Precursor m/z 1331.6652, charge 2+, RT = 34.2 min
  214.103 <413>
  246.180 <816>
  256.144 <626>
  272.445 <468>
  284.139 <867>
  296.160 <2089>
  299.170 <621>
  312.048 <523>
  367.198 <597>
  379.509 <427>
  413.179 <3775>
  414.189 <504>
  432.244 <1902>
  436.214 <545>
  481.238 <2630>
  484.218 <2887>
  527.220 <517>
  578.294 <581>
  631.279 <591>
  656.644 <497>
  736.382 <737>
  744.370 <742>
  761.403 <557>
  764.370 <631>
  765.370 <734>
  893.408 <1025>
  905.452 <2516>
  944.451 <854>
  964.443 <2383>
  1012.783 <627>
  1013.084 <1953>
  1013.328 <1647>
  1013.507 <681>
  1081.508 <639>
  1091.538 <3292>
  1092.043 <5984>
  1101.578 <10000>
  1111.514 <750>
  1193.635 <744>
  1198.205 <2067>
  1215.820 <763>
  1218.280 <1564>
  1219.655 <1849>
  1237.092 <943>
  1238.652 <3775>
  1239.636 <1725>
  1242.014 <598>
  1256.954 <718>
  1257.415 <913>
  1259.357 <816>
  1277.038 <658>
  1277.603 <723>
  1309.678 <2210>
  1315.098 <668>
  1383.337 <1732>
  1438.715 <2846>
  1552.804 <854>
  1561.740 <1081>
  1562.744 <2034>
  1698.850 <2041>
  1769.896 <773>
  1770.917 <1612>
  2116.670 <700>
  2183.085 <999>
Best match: [Gln->pyro-Glu]-QALANPWEAFLEAHPVGSTVEGEVK
Reliability: confident
Lower-ranked matches: n/a
Modified residues: cyclisation to pyroglutamate on the N-terminus
Molecular formula: C121H180N30O38
Calculated mass: 2661.3075 Da
Explained intensity: 65%
Bond coverage: 16 of 24
Organism: Caulobacter vibrioides
Order taken from the database: Q1-L3, P15-V16, G17-S18, T19-E21, G22-E23, V24-K25
Fragment assignments: y11 at 1101.58, y20^2+ isotope at 1092.04, int PWE at 413.18, y12 at 1238.65, y20^2+ at 1091.54, int PWEA at 484.22, y14 at 1438.72, b5 at 481.24, y9 at 905.45, b9 at 964.44, y13 at 1309.68, b3 at 296.16, y16 at 1698.85, b14 isotope at 1562.74, y4 at 432.24, b14 at 1561.74, b8 at 893.41, int PW at 284.14, y2 at 246.18, y17 at 1769.90, b10 at 1111.51, y7-NH3 at 744.37, b7 at 764.37, int PW-CO at 256.14, int LAN at 299.17, b4 at 367.20, b6 at 578.29, y7 at 761.40, int NPWE at 527.22

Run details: The sample analysed here came from Caulobacter vibrioides NA1000. Conditions of this sample: strain: NA1000; material: cells; genotype: wild type; time: exponential phase; medium: PYE; extract: SCX fraction, IMAC phosphopeptide enrichment. The protease here was trypsin. MS2 spectra: HCD, acquired on Q Exactive.